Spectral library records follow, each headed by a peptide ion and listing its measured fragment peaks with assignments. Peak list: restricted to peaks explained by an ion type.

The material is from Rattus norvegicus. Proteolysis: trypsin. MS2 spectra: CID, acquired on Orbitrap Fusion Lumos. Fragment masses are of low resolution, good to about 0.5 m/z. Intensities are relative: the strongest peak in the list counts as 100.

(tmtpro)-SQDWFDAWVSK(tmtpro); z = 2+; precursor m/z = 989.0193
451.37 <28.69> = y1
538.41 <20.37> = y2
635.33 <24.74> = b3
637.41 <15.15> = y3
823.53 <14.01> = y4
894.55 <37.82> = y5
895.54 <14.31> = y5 iso1
950.59 <27.10> = b5-H2O
968.54 <100.00> = b5
969.53 <27.42> = b5 iso1
980.16 <17.72> = precursor-H2O++
1083.60 <38.65> = b6
1084.61 <14.60> = b6 iso1
1154.56 <23.10> = b7
1156.66 <13.70> = y7
1340.69 <17.25> = b8
1342.72 <15.26> = y8
1439.70 <17.14> = b9
Confidence in the match: 99%

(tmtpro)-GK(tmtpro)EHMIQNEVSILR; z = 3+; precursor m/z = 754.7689
462.30 <51.65> = b3++
531.06 <100.00> = b4++
587.47 <29.96> = y5
596.56 <67.26> = b5++
652.86 <45.59> = b6++
717.28 <48.58> = b7++
830.52 <36.46> = y7
838.75 <49.49> = b9++
958.56 <40.08> = y8
959.59 <28.72> = y8 iso1
1044.88 <68.50> = b13++
1071.56 <37.08> = y9
1072.67 <30.03> = y9 iso1
Confidence in the match: 99%

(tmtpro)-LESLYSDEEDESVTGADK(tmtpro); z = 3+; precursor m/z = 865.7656
451.38 <28.86> = y1
452.35 <4.46> = y1 iso1
547.40 <8.18> = b2
566.38 <59.23> = y2
567.40 <10.02> = y2 iso1
637.41 <22.60> = y3
638.39 <5.44> = y3 iso1
694.48 <57.18> = y4
695.50 <11.66> = y4 iso1
747.48 <16.47> = b4
748.51 <5.73> = b4 iso1
777.48 <5.36> = y5-H2O
795.48 <73.10> = y5
796.43 <16.14> = y5 iso1
798.92 <6.20> = b11-H2O++
808.04 <13.76> = b11++
842.37 <18.23> = b12-H2O++
851.50 <13.12> = b12++
892.09 <100.00> = b13-H2O++
894.54 <4.92> = y6
901.08 <7.17> = b13++
910.62 <25.56> = b5
911.68 <9.91> = b5 iso1
942.41 <15.14> = b14-H2O++
951.62 <64.65> = b14++
971.12 <41.26> = b15-H2O++
997.65 <7.38> = b6
1006.63 <5.54> = b16-H2O++
1015.72 <36.16> = b16++
1112.61 <5.15> = b7
1241.75 <6.95> = b8
1370.67 <10.98> = b9
1614.74 <5.85> = b11
1683.82 <4.38> = b12-H2O
Confidence in the match: 99%